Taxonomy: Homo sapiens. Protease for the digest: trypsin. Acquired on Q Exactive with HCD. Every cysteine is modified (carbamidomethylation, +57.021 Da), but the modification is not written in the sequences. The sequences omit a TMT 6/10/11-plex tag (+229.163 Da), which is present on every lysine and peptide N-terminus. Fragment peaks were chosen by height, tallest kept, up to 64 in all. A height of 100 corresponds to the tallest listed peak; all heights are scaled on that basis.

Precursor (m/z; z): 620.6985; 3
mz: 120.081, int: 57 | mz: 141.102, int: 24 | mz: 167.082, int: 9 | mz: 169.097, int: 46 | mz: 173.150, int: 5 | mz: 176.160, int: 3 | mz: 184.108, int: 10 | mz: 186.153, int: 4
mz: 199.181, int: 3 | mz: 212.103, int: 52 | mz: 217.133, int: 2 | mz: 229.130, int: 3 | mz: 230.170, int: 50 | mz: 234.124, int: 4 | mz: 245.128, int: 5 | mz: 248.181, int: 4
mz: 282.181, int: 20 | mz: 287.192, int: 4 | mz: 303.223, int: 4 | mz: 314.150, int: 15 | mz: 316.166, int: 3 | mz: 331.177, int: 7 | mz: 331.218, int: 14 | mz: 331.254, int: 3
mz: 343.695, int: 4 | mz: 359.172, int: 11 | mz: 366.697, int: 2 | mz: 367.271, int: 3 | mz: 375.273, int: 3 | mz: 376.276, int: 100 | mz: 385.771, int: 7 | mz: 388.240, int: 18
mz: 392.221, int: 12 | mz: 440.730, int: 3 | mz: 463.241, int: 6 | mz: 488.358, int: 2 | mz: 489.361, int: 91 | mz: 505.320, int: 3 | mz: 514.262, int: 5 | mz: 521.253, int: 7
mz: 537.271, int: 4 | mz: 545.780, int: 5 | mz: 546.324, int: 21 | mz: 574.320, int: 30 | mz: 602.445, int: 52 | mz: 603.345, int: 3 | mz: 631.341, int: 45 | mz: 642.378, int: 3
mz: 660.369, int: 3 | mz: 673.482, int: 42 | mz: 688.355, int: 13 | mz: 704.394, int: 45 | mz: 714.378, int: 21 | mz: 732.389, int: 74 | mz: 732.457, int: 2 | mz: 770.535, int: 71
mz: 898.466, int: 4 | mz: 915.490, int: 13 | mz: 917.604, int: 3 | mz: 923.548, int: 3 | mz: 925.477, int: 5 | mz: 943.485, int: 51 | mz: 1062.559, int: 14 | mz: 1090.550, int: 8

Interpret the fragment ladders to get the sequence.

Since the precursor at m/z 620.6985 has charge 3+, its neutral mass is 1859.074 Da.

y ladder, read from the C-terminal end, beginning with water plus a proton (19.018):
y1 376.276: +357.258 = K(+229.16)
y2 489.361: +113.085 = L/I
y3 602.445: +113.084 = L/I
y4 673.482: +71.037 = A
y5 770.535: +97.053 = P
y6 917.604: +147.069 = F
MH+ exceeds the last y ion by 942.48, corresponding to residues left unassigned

b series, reading in from the N-terminus, initial value a proton (1.007):
b1 331.218: +330.211 = T with the terminal +229.16
b2 388.240: +57.022 = G
b3 574.320: +186.080 = W
b4 631.341: +57.021 = G
b5 732.389: +101.048 = T
b7 943.485: +211.096 = a gap (could be N + P, in either order)
b8 1090.550: +147.065 = F

Together the steps give TGWGT<211.096>FPALLK, with each open stretch written as its mass. Read L as L or I.

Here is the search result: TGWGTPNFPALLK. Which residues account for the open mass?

PN accounts for the 211.096 gap (calc. 211.096).
The whole peptide comes to 1859.071 Da, against 1859.074 measured.

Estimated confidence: 99%
Assigned peaks:
120.081	imm. F
141.102	internal-PA-CO
169.097	internal-PA
184.108	internal-PN-CO
212.103	internal-PN
217.133	internal-FP-CO
230.170	tag ion
245.128	internal-FP
282.181	internal-PAL
303.223	a1
316.166	internal-FPA
331.218	b1
359.172	internal-PNF
376.276	y1
385.771	y5^2+
388.240	b2
489.361	y2
546.324	a3
574.320	b3
602.445	y3
603.345	a4
631.341	b4
673.482	y4
704.394	a5
714.378	b5-H2O
732.389	b5
770.535	y5
915.490	a7
917.604	y6
925.477	b7-H2O
943.485	b7
1062.559	a8
1090.550	b8